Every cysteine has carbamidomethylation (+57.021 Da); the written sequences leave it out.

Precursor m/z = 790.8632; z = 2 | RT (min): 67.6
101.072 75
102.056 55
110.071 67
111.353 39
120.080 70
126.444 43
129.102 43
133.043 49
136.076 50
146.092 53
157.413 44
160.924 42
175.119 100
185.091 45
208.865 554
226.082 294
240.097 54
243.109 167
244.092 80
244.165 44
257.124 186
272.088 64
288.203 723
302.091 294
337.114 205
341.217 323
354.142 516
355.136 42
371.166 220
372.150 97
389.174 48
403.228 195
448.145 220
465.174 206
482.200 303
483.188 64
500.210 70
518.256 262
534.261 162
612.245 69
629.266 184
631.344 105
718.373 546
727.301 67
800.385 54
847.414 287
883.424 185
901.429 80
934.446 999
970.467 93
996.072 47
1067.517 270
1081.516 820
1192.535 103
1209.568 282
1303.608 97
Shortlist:
1. ENQQFSESIDDLR - 0.99
Monoisotopic mass: 1579.7114 Da
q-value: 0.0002
Residues whose order the peaks leave open: E1-N2
Labelled peaks:
101.072	imm. Q
102.056	a1
120.080	imm. F
175.119	y1
226.082	b2-H2O
243.109	internal-NQ
244.092	b2
257.124	internal-QQ
288.203	y2
354.142	b3-H2O
371.166	internal-NQQ
372.150	b3
403.228	y3
482.200	b4-H2O
483.188	b4-NH3
500.210	b4
518.256	y4
629.266	b5-H2O
631.344	y5
718.373	y6
847.414	y7
934.446	y8
1081.516	y9
1192.535	y10-NH3
1209.568	y10

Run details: Material from Arabidopsis thaliana was analysed. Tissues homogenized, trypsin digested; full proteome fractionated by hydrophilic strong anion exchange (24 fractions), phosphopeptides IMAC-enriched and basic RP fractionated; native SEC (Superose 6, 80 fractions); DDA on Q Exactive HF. Sample conditions: strain: Columbia-0; genotype: wild type. The digestion used trypsin. The peptide ions were fragmented by HCD; the mass spectrometer was Q Exactive HF.